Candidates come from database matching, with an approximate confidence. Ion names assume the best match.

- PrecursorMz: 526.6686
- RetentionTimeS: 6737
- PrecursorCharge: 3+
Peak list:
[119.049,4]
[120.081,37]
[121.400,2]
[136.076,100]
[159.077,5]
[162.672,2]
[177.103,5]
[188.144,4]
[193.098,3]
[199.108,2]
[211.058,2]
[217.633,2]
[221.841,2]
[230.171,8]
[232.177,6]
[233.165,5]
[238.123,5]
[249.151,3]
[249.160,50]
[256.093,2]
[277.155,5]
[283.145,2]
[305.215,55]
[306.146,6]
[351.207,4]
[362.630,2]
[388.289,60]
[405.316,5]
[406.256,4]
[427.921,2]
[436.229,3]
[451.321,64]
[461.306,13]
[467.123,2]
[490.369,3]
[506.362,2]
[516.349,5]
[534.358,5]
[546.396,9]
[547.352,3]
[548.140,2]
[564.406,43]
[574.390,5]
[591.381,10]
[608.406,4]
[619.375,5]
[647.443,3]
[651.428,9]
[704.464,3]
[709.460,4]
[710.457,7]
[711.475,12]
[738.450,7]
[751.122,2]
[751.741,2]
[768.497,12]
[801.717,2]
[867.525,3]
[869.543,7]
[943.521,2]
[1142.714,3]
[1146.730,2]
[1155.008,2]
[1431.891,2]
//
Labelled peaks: 120.08 = imm(F), 136.08 = imm(Y), 159.08 = internal TG, 249.16 = a2, 277.16 = b2, 305.22 = whole tag, 306.15 = internal TGF, 451.32 = y1, 506.36 = internal K[TMTpro]T-CO, 516.35 = internal K[TMTpro]T-H2O, 534.36 = internal K[TMTpro]T, 546.40 = y2-H2O, 564.41 = y2, 591.38 = internal K[TMTpro]TG, 647.44 = internal LK[TMTpro]T, 651.43 = y6^2, 704.46 = internal LK[TMTpro]TG, 709.46 = b3, 711.48 = y3, 738.45 = internal K[TMTpro]TGF, 768.50 = y4, 867.53 = b5, 869.54 = y5
Candidate peptides:
  YLK[TMTpro]TGFLK[TMTpro] | 99%
Elemental formula: C64[13C]14H126N12[15N]4O17
Monoisotopic mass: 1576.9838 Da
Mass error: +0.1 ppm
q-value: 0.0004
Taxon: Mus musculus
Observed mass: 1576.984 Da

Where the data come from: The sample comes from Mus musculus. Recorded for this sample: strain: Ts65Dn x B6C3F1 offspring; material: cerebral cortex synaptic fraction; extract: Triton-insoluble synaptic fraction. Proteolysis was carried out with trypsin. Source instrument: Orbitrap Fusion.